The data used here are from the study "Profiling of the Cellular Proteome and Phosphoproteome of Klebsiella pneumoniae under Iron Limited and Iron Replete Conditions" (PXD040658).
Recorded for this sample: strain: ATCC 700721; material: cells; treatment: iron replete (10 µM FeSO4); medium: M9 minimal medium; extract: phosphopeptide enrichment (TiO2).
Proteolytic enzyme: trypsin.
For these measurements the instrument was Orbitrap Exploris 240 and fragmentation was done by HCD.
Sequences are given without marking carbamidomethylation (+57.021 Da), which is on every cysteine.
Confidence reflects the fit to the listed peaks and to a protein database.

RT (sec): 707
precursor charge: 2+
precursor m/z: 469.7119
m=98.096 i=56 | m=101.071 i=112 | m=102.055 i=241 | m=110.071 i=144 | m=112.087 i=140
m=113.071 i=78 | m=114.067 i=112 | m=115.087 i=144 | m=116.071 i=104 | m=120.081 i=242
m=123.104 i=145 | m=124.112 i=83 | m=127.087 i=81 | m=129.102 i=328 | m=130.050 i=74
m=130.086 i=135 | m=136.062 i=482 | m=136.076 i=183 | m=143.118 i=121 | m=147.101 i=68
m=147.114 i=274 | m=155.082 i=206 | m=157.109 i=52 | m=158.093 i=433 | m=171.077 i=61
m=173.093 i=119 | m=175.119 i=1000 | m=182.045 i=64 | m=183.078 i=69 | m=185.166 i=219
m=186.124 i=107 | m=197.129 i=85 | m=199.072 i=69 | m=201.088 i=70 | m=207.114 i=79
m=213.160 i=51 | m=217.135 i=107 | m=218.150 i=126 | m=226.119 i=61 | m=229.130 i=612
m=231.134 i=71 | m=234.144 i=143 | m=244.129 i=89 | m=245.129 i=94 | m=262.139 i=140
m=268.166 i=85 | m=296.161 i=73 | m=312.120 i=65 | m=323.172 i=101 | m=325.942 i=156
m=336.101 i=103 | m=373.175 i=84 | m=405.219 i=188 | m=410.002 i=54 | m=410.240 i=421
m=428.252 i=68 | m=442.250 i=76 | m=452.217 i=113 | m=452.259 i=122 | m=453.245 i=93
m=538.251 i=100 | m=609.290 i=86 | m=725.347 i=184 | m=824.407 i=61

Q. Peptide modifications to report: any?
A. No reportable modification.

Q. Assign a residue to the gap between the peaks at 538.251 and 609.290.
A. The spacing of 71.039 matches alanine (A), whose residue mass is 71.037.

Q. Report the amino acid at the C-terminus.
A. K = lysine.

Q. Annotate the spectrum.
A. 147.114 = y1 +K, 262.139 = y2 +D, 538.251 = y4 +FE, 609.290 = y5 +A, 201.088 = b2 +EA, 129.102 = y1-H2O, 130.086 = y1-NH3, 244.129 = y2-H2O, 373.175 = y3-H2O, 183.078 = b2-H2O, 312.120 = b3-H2O, 102.055 = a1, 173.093 = a2, 120.081 = imm(F)

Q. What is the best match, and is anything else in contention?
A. EAEAFEDK
Estimated confidence: confident

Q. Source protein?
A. Tol-Pal system protein TolQ (tolQ, P0ABV0), residues 48 to 55.

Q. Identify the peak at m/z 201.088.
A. The ion b2 gives the peak at m/z 201.088; it corresponds to the first 2 residues (EA), charge 1+.

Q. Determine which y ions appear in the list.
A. y1, y2, y4 and y5.

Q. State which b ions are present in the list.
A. b2.